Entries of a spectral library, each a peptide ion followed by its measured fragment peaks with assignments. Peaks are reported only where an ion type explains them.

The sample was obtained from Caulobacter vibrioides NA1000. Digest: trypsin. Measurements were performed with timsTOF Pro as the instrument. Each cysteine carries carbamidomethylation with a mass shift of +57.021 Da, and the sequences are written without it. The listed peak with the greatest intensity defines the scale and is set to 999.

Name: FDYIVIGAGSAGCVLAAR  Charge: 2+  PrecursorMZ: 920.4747
263.099:45 <b2>
317.193:69 <y3>
376.221:107 <int YIV>
392.178:135 <int DYI>
426.165:942 <b3>
491.248:143 <int DYIV>
511.252:301 <a4>
539.243:361 <b4>
593.297:77 <y13-NH3++>
601.821:59 <y13++>
610.321:208 <a5>
620.304:62 <b5-H2O>
638.315:568 <b5>
689.373:87 <y6>
746.394:171 <y7>
751.396:122 <b6>
780.410:48 <y16-H2O++>
817.434:115 <y8>
904.470:192 <y9>
936.482:51 <b9>
961.490:550 <y10>
1032.521:223 <y11>
1072.517:43 <y12-NH3>
1089.546:999 <y12>
1202.626:516 <y13>
1301.694:77 <y14>
Reliability: almost certain, 99%

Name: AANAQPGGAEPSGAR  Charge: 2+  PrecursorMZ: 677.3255
257.123:128 <b3>
300.168:74 <a4>
328.162:78 <b4>
340.162:25 <int QPGG>
385.184:34 <int ANAQ>
428.222:27 <a5>
439.191:85 <b5-NH3>
449.724:61 <y10++>
456.216:149 <b5>
487.265:134 <y5>
504.748:31 <y11-H2O++>
505.240:59 <y11-NH3++>
513.746:29 <y11++>
641.816:37 <y14++>
744.364:58 <y8>
801.394:30 <y9>
867.394:43 <b10>
898.438:999 <y10>
1026.496:37 <y11>
Reliability: almost certain, 99%